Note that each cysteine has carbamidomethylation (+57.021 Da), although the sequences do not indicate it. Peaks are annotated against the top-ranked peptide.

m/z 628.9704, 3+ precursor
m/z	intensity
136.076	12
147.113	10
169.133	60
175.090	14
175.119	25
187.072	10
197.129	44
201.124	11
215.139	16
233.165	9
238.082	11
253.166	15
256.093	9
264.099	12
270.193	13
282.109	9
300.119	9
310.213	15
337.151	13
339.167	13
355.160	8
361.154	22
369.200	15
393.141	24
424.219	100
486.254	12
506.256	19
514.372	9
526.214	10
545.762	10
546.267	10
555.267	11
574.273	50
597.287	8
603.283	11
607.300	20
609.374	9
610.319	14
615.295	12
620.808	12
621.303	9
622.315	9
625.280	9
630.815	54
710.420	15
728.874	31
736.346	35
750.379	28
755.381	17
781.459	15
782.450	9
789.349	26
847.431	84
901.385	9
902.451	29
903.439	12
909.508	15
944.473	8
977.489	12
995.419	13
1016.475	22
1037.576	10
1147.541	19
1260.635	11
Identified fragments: y1 +R at 175.119, y3 +GH at 369.200, y4 +H at 506.256, y6 +PF at 750.379, y7 +P at 847.431, y7^2 at 424.219, y10^2 +GGE at 545.762, y11 +G at 1147.541, y11^2 at 574.273, y12^2 +L at 630.815, y14^2 +PV at 728.874, b3 +(pyro)-QST at 300.119, b5 +EP at 526.214, b6 +V at 625.280, y9-17 at 1016.475, b3-18 at 282.109, a6 at 597.287, PV-28 internal at 169.133, GE internal at 187.072, PV internal at 197.129, PVL internal at 310.213, y10^2 isotope at 546.267
Proposed sequence: (pyro)-QSTEPVLGGGEPPFHGHR, firm, 99%
Mods: cyclisation to pyroglutamate on the N-terminus; Chemical formula: C83H121N25O26; Calculated mass: 1883.8915 Da; Precursor mass error: -1.1 ppm; Share of listed intensity explained: 53%; Cleavages seen: 11 of 17; Source protein: Haloacid dehalogenase-like hydrolase domain-containing 5 (HDHD5, Q9BXW7); Neutral mass: 1883.889 Da; Order not shown by the fragments: Q1-T3, G9-E11, P13-F14, G16-H17

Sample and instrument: Species of origin: Homo sapiens. Conditions of this sample: run type: fraction series; strain: Hep3B; material: cells; health: hepatocellular carcinoma; method: Q Exactive, data-dependent LC-MS/MS; fraction: fraction 1. Ion dissociation was performed by HCD.